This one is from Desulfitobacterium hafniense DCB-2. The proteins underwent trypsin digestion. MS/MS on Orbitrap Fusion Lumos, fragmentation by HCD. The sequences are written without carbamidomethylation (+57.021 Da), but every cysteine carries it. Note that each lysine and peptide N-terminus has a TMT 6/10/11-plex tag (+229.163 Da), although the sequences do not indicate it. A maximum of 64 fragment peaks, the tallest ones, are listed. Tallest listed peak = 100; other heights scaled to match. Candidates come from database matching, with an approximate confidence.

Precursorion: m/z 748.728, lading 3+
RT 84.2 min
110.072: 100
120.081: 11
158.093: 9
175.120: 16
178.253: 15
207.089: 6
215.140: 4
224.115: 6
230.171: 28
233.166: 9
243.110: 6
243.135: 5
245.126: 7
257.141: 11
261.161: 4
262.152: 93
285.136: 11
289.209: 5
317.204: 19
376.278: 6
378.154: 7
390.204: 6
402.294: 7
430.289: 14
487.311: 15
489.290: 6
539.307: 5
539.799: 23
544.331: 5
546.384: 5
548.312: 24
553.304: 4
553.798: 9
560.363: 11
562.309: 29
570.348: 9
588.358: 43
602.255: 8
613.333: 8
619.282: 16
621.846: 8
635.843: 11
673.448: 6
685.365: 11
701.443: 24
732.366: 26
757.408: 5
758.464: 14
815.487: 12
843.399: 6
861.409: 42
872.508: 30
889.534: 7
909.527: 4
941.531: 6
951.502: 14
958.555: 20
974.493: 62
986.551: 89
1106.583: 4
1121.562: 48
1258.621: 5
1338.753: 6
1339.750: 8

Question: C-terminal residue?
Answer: That is arginine (R).

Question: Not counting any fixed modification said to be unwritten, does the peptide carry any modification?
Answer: No reportable modification.

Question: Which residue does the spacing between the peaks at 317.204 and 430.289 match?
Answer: A residue mass of 113.084, that of leucine or isoleucine (L/I), matches the observed gap of 113.085.

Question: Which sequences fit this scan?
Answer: SIGTLGGGNHFIEINQDSR (confident)

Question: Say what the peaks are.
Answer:
mz,ion
110.072,H immonium
120.081,F immonium
158.093,y1-NH3
175.120,y1
215.140,TL internal
230.171,intact tag
233.166,FI-CO internal
243.110,NQ internal
243.135,IE internal
245.126,y2-NH3
257.141,HF-CO internal
261.161,FI internal
262.152,y2
285.136,HF internal
289.209,a1
317.204,b1
390.204,FIE internal
402.294,a2
430.289,b2
487.311,b3
553.304,b10-H2O^2
553.798,b10-NH3^2
560.363,a4
562.309,b10^2
570.348,b4-H2O
588.358,b4
602.255,y5-NH3
619.282,y5
635.843,b11^2
673.448,a5
701.443,b5
732.366,y6
758.464,b6
815.487,b7
843.399,y7-H2O
861.409,y7
872.508,b8
958.555,a9
974.493,y8
986.551,b9
1106.583,b10-NH3
1121.562,y9
1258.621,y10
Another precursor seems to contribute: TGTVTFDVAK (2+), giving y1 376.278, b3 489.290, y3 546.384, y6 909.527, b7 951.502